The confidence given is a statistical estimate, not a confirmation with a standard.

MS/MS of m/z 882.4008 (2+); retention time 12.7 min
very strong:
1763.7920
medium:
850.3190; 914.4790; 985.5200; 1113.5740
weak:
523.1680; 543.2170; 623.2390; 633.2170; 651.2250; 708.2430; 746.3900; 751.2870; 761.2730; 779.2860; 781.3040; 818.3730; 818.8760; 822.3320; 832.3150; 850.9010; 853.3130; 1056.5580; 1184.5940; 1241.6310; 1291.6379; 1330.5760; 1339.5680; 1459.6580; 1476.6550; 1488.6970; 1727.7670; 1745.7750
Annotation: {"y7": 746.3900, "y9 +PA": 914.4790, "y10 +A": 985.5200, "y11 +A": 1056.5580, "y12 +G": 1113.5740, "y13 +A": 1184.5940, "y14 +G": 1241.6310, "y16 +C(+57.02)S": 1488.6970, "y17 2+ +M(+15.99)": 818.3730, "b5": 523.1680, "b7 +GA": 651.2250, "b8 +G": 708.2430, "b9 +A": 779.2860, "b10 +A": 850.3190, "b7-H2O": 633.2170, "b9-H2O": 761.2730, "b10-H2O": 832.3150, "a9": 751.2870, "p": 1763.7920, "y17 2+ 13C": 818.8760}
Best candidate: GAM(+15.99)C(+57.02)SGAGAAPAGTAC(+57.02)PLK
Assignment confidence: confident, 99%
PTMs: oxidation on M3, carbamidomethylation on C4 and carbamidomethylation on C16 | Formula: C70H118N22O25S3 | Share of listed intensity explained: 90% | Cleavages seen: 9 of 18

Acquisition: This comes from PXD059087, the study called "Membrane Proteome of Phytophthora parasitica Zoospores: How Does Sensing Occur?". The material is from Phytophthora nicotianae. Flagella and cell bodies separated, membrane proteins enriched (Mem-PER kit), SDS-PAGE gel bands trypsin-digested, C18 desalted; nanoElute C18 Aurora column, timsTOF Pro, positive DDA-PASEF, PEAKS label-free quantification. Sample details: material: zoospore flagella membrane fraction; time: zoospore stage; medium: V8 liquid medium, then 2% water agar for 7 days, zoospores released in water; extract: membrane-enriched (Mem-PER), SDS-PAGE gel band in-gel tryptic digest. enzyme=trypsin. MS/MS acquired on timsTOF Pro.